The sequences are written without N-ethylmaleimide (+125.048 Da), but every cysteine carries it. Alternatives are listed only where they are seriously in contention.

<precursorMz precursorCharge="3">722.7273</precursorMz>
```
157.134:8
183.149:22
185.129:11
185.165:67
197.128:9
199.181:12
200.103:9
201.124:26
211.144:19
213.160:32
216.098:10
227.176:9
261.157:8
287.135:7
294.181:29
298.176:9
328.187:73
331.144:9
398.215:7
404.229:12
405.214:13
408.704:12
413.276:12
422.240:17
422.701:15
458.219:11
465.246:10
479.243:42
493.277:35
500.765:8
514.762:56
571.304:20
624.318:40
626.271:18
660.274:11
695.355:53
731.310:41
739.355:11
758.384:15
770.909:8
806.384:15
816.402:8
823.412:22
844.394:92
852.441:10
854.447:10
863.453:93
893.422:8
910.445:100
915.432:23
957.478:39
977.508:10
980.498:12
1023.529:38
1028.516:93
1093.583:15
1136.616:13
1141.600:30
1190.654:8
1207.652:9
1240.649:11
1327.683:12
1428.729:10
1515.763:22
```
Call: LVDIPLSTSFLQLLCHNK
Certainty: 99%
Modifications: only the fixed ones | Mass error: +2.1 ppm | Intensity explained: 29% | Protein's organism: Drosophila melanogaster | Order not fixed by the main ion series: L1-V2, P5-L6, N17-K18
Labelled peaks: 185.165 a2, 213.160 b2, 261.157 y2, 298.176 internal PLS, 328.187 b3, 398.215 y3, 626.271 y4, 739.355 y5, 758.384 y12^2, 852.441 y6, 854.447 y14-H2O^2, 863.453 y14^2, 977.508 y16^2, 980.498 y7, 1093.583 y8, 1240.649 y9, 1327.683 y10, 1428.729 y11, 1515.763 y12

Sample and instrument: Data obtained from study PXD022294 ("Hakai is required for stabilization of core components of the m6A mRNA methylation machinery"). The sample material stems from Drosophila melanogaster. Proteolysis was carried out with trypsin. Fragment spectra were generated by HCD and measured on Q Exactive Plus.